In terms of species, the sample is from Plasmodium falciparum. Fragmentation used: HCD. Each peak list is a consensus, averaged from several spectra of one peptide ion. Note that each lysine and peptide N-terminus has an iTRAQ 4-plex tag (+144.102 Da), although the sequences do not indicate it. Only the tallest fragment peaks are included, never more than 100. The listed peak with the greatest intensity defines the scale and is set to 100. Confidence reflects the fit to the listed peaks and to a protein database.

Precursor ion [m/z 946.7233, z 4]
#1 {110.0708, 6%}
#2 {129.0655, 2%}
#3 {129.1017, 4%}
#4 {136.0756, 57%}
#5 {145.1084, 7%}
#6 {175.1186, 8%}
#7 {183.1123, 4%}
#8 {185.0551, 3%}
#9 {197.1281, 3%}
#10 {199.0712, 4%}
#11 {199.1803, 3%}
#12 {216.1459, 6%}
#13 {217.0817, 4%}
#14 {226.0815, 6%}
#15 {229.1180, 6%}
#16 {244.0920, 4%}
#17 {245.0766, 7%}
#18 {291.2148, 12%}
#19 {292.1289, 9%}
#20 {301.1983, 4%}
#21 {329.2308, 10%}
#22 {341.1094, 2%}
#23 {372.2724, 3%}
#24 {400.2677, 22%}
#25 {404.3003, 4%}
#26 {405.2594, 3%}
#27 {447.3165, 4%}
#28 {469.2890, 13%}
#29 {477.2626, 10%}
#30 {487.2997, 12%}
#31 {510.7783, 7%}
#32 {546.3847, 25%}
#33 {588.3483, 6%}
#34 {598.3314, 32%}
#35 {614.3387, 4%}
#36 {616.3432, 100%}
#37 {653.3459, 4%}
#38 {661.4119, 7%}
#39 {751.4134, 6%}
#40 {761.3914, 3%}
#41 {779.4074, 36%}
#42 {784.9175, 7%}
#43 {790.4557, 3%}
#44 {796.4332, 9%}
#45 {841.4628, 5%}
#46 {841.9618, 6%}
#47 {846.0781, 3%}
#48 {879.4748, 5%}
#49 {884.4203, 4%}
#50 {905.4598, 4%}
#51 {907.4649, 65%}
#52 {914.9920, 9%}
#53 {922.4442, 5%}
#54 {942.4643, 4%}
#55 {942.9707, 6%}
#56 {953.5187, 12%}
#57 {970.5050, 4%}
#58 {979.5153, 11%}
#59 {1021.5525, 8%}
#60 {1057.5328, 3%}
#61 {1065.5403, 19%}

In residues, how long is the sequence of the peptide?
Length: 28 residues.

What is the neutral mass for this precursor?
The value is 3782.864 Da, the product of (m/z − 1.00728) and 4.

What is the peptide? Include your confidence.
ALASEYQILDENYGDEFINKNDYEDVKR
Conf.: very strong, 99%

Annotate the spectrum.
immonium Y = 136.0756, cleaved tag = 145.1084, y1 = 175.1186, int SE-H2O = 199.0712, b1 = 216.1459, int SE = 217.0817, int EN-H2O = 226.0815, int LD = 229.1180, int EN = 244.0920, int DE = 245.0766, int YQ = 292.1289, b2 = 329.2308, a3 = 372.2724, b3 = 400.2677, y2 = 447.3165, b4-H2O = 469.2890, y6++ = 477.2626, b4 = 487.2997, y3 = 546.3847, a5 = 588.3483, b5-H2O = 598.3314, b5 = 616.3432, y13+++ = 653.3459, y4 = 661.4119, a6 = 751.4134, b6-H2O = 761.3914, b6 = 779.4074, y10++ = 784.9175, y5 = 790.4557, y11++ = 841.4628, y11++ M+1 = 841.9618, y18+++ = 846.0781, a7 = 879.4748, y19+++ = 884.4203, b7 = 907.4649, y12++ = 914.9920, prec-NH3++++ = 942.4643, y6 = 953.5187, y13-H2O++ = 970.5050, y13++ = 979.5153, y15++ = 1065.5403

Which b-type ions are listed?
b1, b2, b3, b4, b5, b6 and b7.

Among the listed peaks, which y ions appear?
y1, y2, y3, y4, y5, y6, y10, y11, y12, y13, y15, y18 and y19.